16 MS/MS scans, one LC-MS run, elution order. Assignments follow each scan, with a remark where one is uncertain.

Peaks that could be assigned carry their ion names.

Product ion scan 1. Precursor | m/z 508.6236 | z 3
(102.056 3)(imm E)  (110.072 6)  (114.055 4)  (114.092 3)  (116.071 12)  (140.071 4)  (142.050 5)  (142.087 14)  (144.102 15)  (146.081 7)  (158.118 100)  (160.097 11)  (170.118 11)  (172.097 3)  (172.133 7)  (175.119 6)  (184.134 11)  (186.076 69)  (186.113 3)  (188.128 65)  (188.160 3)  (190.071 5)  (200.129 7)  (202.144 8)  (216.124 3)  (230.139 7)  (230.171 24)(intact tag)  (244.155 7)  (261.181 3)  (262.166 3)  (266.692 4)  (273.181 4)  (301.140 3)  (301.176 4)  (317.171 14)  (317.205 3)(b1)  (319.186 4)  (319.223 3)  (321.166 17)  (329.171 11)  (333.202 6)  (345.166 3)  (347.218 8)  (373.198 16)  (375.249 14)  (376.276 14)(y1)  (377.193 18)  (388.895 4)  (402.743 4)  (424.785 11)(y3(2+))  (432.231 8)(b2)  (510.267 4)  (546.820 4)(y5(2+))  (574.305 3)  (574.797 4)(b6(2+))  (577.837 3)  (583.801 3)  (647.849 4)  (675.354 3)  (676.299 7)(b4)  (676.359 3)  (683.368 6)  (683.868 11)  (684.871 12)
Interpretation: [TMT6plex]-SDEDK[TMT6plex]DK[TMT6plex]
How sure: 80%
Alternative assignments: another sequence or form, 20%

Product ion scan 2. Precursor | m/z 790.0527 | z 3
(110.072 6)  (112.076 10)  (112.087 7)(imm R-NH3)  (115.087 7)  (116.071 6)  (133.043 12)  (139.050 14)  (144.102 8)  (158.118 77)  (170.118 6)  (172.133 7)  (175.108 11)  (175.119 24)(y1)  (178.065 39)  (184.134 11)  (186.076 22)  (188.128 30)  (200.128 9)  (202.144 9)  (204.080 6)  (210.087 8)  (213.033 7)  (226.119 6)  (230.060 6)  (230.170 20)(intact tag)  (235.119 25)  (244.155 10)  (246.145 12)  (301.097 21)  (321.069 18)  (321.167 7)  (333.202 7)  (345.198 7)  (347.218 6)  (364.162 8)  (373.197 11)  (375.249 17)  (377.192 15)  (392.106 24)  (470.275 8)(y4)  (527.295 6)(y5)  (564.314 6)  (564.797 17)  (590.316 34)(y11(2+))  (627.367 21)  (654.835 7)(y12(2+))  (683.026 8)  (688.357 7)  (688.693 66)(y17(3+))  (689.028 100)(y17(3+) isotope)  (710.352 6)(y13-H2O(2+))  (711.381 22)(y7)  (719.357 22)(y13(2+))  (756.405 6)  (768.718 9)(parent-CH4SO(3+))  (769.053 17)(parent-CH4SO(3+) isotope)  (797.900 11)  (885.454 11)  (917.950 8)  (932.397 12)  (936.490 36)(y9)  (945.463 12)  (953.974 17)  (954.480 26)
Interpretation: [Acetyl]-M[Oxidation]DPGK[TMT6plex]DEESRPQPSGPPTR
How sure: 90%
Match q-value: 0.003

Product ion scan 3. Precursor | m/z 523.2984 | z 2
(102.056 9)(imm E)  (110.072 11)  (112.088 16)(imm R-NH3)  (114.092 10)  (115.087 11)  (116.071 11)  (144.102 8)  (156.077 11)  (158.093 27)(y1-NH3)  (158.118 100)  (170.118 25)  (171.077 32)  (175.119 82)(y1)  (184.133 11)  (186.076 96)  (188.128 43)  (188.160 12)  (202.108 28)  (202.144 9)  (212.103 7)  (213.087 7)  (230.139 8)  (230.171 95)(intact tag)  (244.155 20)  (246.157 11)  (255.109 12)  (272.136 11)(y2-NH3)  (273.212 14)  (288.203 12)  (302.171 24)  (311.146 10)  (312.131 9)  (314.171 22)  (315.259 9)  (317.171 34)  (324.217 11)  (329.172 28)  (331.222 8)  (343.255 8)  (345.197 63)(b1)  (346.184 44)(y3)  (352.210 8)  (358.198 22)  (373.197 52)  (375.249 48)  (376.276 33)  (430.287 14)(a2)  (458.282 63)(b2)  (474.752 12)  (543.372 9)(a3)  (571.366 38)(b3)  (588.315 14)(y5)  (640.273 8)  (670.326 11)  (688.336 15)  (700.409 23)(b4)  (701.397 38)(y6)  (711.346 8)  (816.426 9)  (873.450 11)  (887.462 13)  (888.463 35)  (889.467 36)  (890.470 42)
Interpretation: [TMT6plex]-DLIEGNR
How sure: 98%
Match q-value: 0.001

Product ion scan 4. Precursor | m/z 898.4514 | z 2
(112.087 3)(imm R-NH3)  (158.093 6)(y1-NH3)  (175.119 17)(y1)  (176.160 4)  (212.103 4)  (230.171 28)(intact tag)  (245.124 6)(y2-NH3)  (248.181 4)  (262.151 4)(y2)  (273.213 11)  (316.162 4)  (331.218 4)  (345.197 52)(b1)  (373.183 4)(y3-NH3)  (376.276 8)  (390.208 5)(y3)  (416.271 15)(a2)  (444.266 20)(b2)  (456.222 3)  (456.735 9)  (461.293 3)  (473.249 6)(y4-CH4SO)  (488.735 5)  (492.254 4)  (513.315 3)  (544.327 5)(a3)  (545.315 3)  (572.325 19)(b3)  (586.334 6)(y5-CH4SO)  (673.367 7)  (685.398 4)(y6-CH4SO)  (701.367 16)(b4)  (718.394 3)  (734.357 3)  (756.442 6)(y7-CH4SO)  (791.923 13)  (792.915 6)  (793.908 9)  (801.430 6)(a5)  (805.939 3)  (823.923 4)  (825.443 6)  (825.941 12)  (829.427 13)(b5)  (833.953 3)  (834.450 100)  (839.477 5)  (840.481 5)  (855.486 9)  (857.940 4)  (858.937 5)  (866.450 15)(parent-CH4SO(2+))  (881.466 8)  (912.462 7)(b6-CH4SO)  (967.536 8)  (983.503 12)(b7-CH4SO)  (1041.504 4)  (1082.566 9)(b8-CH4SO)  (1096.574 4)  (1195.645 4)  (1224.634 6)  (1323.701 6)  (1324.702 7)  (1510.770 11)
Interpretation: [TMT6plex]-DVQEQM[Oxidation]AVLM[Oxidation]QSR
How sure: 99%
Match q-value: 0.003

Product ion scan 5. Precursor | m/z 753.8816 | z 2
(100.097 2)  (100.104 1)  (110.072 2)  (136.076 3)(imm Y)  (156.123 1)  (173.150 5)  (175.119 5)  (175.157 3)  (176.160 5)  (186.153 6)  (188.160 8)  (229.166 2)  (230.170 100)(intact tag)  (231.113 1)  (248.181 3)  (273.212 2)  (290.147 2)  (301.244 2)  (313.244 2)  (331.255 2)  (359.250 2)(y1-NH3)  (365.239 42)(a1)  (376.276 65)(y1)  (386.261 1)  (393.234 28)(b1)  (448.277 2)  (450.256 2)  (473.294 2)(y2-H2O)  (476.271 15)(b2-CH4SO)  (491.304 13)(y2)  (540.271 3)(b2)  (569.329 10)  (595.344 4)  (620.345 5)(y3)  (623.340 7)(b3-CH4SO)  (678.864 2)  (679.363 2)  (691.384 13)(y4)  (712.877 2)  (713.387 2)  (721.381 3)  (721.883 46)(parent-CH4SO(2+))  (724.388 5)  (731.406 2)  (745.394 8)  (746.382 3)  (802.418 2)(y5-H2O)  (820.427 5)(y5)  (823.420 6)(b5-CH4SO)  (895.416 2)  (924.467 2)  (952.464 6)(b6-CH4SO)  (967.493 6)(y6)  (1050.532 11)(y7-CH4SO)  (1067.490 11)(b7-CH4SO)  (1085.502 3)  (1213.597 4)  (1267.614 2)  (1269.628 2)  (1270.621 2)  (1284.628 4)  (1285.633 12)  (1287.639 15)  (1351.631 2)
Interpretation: [TMT6plex]-YM[Oxidation]FEAEDK[TMT6plex]
How sure: 99%
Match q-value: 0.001

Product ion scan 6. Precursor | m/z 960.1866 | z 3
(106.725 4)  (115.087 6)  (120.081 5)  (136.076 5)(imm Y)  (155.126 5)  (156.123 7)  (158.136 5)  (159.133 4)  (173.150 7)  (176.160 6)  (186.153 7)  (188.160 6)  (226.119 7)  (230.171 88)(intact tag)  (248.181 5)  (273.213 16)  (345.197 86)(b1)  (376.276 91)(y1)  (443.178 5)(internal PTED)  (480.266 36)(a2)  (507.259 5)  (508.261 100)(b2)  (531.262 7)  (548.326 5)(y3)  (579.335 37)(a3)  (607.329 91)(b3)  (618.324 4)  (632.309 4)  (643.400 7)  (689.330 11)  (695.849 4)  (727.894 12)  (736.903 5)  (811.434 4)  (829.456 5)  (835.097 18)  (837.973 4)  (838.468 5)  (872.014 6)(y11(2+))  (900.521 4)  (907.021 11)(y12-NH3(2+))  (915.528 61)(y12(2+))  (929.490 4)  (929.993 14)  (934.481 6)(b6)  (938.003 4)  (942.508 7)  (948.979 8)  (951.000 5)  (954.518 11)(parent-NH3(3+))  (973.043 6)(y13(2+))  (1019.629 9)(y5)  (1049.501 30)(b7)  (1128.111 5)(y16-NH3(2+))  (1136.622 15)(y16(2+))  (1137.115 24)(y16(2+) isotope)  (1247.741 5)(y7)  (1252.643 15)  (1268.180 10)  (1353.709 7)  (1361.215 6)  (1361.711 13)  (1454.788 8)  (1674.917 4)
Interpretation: [TMT6plex]-DYVPTEDSPRLEVENK[TMT6plex]GDK[TMT6plex]
How sure: 99%
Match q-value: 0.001

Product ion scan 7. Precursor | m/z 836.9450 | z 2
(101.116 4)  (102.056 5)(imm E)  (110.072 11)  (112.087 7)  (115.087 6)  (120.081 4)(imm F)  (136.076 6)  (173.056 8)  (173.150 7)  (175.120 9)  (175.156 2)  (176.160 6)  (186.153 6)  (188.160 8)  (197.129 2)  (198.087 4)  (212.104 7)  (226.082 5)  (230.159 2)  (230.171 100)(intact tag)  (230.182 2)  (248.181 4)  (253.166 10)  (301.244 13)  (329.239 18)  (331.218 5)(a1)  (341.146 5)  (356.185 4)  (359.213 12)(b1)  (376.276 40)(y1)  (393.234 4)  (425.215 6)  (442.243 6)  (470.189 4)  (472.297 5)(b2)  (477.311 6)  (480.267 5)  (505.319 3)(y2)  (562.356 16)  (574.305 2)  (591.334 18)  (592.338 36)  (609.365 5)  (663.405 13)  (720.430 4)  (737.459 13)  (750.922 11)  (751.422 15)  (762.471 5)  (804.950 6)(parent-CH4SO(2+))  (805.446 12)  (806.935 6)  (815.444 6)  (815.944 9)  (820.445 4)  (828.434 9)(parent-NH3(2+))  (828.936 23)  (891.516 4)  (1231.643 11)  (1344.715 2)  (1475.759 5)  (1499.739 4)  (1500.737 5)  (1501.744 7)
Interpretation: [TMT6plex]-EITAETFM[Oxidation]EK[TMT6plex]
How sure: 90%
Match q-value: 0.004

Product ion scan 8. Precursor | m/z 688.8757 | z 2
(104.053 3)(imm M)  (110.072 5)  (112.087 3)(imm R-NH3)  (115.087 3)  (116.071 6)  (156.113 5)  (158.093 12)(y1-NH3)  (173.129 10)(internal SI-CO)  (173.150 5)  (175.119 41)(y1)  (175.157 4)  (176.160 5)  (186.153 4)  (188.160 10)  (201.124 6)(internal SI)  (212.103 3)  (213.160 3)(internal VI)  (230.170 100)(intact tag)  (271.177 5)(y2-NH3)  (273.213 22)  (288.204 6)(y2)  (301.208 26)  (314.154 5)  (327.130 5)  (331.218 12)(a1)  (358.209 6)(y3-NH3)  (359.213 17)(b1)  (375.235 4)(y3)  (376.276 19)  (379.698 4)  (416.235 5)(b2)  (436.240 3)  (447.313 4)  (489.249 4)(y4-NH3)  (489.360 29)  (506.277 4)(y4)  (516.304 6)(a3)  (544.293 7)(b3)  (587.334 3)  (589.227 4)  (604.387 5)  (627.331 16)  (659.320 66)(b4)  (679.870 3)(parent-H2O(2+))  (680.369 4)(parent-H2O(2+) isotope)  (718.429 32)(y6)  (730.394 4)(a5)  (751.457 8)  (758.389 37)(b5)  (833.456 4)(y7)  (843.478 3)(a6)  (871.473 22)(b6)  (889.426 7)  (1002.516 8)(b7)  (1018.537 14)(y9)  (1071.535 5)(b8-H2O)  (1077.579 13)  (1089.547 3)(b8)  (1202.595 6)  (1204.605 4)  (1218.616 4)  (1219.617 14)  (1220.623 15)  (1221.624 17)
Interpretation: [TMT6plex]-EGQDVIMSIR
How sure: 99%
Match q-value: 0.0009

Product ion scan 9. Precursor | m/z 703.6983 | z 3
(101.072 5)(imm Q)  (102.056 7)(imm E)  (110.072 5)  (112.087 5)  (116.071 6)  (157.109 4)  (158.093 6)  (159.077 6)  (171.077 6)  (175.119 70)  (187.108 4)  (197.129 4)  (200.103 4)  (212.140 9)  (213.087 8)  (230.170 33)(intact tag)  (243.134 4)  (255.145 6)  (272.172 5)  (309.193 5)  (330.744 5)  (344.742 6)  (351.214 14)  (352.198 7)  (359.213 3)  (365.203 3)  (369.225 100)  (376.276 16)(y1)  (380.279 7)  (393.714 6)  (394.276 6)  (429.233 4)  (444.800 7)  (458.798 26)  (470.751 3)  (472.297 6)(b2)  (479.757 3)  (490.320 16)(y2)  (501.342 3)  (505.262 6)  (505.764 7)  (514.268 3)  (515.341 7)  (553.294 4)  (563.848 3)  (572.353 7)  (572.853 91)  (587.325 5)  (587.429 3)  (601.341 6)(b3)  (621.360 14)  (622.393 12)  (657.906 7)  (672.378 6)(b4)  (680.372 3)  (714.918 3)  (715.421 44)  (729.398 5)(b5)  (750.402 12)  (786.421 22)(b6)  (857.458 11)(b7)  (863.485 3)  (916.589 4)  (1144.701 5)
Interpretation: [TMT6plex]-LEEAGGATSAQVEM[Oxidation]NK[TMT6plex]
How sure: 90%
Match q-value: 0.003

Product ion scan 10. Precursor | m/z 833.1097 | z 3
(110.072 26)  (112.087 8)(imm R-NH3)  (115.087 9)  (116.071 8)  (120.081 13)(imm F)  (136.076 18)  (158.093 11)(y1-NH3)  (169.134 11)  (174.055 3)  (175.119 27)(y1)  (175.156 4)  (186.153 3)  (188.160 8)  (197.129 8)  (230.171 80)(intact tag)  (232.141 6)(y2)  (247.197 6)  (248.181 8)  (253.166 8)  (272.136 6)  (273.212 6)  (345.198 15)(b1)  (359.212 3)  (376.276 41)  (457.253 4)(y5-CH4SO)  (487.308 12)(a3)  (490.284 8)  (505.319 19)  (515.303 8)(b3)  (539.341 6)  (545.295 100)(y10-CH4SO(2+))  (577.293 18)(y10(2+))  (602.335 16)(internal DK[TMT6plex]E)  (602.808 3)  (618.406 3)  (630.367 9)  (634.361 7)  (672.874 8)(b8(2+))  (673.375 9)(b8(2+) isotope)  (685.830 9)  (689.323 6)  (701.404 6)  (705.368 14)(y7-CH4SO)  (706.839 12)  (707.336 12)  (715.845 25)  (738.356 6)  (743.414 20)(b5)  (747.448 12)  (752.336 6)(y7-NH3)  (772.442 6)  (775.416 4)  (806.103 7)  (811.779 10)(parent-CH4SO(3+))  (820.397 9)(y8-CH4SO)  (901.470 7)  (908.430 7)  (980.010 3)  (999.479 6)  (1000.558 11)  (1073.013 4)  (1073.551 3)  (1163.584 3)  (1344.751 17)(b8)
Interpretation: [TMT6plex]-DGIIDK[TMT6plex]EDLRDTFAAM[Oxidation]GR
How sure: 90%
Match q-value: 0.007

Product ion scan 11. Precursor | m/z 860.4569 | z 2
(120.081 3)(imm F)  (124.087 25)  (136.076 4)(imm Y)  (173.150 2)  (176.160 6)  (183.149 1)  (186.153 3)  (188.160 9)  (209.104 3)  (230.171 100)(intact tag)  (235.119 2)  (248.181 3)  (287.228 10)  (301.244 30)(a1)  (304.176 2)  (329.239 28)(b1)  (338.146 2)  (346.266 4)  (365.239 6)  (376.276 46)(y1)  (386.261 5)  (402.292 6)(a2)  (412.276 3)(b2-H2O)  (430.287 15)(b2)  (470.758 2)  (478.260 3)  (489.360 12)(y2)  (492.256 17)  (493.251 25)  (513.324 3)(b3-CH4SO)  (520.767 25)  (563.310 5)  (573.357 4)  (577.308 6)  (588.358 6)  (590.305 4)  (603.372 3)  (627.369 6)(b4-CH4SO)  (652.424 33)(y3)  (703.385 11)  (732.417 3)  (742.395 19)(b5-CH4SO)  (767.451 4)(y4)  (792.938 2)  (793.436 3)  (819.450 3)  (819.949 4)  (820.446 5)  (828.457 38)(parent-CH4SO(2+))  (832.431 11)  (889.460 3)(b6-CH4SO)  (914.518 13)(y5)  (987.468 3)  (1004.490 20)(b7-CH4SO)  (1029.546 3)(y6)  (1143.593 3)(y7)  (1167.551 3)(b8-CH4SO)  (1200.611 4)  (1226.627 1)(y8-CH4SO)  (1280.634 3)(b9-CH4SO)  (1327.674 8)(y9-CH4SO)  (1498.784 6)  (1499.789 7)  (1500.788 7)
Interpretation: [TMT6plex]-VTM[Oxidation]NDFDYLK[TMT6plex]
How sure: 99%
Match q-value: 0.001

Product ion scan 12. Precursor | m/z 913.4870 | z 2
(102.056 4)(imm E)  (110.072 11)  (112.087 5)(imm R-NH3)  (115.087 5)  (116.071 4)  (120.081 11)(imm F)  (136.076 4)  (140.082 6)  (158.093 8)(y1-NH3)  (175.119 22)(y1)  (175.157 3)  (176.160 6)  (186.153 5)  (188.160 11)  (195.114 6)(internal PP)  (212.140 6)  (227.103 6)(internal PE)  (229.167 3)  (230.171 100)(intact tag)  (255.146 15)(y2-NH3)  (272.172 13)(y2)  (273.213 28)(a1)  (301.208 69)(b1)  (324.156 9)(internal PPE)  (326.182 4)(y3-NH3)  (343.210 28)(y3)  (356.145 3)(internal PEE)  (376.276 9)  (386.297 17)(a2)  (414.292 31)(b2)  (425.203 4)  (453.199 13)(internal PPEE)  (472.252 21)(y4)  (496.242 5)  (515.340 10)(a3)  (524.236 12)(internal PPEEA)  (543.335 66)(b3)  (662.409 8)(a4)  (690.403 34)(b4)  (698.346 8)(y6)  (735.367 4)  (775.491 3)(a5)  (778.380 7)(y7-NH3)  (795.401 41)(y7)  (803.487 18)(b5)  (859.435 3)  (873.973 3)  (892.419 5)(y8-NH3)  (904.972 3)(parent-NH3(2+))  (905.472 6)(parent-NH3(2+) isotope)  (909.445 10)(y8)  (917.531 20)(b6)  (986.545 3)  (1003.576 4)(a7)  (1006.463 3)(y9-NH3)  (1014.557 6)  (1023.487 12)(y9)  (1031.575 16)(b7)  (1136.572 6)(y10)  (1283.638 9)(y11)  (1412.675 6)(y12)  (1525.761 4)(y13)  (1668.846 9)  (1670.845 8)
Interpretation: [TMT6plex]-AIEFLNNPPEEAPR
How sure: 99%
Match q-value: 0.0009

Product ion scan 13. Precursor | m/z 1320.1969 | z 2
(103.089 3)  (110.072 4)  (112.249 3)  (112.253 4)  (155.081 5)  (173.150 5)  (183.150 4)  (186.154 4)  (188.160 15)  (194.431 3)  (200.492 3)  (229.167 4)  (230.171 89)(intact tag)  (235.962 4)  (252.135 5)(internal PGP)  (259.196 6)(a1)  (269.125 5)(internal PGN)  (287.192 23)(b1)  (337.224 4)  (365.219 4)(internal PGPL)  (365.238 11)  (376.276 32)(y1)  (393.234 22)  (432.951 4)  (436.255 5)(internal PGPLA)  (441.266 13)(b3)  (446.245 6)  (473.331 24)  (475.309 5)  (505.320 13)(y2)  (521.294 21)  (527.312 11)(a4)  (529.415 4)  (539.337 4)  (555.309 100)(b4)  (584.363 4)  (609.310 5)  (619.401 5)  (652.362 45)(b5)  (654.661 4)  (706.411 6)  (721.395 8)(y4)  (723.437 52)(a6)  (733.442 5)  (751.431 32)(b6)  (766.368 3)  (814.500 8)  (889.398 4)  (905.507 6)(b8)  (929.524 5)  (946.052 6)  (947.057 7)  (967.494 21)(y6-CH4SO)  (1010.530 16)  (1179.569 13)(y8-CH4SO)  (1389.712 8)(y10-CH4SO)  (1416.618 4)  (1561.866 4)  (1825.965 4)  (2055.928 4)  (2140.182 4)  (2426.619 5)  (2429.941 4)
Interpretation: [TMT6plex]-GPGNPVPGPLAPLPDYM[Oxidation]SEEK[TMT6plex]
How sure: 90%
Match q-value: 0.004

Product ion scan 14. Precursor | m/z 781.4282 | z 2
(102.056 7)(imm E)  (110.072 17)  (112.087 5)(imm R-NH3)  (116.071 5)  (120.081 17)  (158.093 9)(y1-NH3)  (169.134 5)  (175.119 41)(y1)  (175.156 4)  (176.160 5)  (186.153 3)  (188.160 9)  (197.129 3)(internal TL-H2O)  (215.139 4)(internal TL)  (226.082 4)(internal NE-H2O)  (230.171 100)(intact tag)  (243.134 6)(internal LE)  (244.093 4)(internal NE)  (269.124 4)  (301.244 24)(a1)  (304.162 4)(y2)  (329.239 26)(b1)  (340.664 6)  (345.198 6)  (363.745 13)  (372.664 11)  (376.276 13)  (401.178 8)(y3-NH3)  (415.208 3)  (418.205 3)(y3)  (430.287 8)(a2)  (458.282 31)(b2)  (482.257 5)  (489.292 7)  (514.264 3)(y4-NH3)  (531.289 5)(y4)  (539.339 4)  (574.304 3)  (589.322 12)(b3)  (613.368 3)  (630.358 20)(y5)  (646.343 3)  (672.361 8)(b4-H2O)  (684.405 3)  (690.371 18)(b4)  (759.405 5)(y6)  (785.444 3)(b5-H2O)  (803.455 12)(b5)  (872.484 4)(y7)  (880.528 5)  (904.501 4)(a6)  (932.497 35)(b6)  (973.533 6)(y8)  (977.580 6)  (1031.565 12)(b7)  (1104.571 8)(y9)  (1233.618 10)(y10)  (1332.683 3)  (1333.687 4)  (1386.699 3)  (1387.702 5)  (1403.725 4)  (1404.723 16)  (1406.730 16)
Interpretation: [TMT6plex]-VEMTLEVLNER
How sure: 99%
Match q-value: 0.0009

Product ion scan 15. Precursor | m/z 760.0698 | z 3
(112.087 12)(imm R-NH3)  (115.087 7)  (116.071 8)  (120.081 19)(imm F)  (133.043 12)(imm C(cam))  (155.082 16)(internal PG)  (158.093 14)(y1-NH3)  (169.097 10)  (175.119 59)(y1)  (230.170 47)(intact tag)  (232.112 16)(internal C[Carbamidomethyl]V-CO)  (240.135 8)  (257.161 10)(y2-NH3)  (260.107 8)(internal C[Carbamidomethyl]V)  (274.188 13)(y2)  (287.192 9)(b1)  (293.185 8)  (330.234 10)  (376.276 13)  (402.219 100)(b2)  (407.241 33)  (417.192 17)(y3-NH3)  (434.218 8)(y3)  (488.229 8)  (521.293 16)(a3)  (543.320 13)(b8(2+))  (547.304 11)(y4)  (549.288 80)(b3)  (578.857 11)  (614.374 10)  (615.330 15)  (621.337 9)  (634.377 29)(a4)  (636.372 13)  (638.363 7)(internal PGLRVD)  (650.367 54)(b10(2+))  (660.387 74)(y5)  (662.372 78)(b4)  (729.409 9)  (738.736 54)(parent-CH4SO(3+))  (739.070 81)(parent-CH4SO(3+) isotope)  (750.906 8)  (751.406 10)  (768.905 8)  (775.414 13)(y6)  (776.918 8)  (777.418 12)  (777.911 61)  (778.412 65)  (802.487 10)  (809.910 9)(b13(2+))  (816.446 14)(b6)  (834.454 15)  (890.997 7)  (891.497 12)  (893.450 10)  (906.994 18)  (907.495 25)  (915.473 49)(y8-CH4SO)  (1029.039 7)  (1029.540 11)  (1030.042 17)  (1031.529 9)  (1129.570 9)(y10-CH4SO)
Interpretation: [TMT6plex]-GDFIPGLRVDGM[Oxidation]DILC[Carbamidomethyl]VR
How sure: 99%
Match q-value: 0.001

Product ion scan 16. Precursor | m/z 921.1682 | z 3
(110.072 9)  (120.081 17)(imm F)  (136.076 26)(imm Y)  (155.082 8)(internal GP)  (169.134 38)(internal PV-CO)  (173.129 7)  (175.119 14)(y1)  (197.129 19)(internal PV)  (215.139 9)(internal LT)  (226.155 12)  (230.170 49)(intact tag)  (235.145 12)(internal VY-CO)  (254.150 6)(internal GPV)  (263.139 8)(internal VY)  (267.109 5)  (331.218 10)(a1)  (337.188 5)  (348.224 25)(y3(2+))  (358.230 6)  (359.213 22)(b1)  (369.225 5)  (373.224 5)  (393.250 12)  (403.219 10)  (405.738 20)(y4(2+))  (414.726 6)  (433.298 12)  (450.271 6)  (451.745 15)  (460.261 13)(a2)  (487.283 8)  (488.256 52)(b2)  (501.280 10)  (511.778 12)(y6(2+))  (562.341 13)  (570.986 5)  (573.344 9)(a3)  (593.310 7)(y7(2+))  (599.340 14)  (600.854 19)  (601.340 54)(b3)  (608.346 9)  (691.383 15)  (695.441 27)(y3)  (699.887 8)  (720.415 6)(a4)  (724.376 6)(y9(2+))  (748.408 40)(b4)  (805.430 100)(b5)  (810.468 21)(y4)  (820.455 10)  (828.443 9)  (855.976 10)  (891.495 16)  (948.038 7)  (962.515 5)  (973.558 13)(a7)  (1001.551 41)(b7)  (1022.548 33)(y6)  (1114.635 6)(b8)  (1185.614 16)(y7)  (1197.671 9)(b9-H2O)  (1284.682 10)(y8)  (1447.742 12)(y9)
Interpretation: [TMT6plex]-EEIFGPVLTVYVYPDDK[TMT6plex]YR
How sure: 99%
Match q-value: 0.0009

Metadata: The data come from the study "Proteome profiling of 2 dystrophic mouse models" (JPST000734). The biological source of the sample is Mus musculus. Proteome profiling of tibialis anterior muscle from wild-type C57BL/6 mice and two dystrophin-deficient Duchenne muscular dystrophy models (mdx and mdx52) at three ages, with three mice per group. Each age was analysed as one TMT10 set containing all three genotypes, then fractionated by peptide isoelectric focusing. Experimental condition: strain: C57BL/6 background; material: tibialis anterior muscle; health: mixed: healthy and Duchenne muscular dystrophy models; multiplexed genotypes: wild type, mdx, mdx52 (3 mice each); fraction: IEF fraction 32. For digestion, trypsin was used. Peptides were fragmented with HCD and the spectra were recorded on Q Exactive.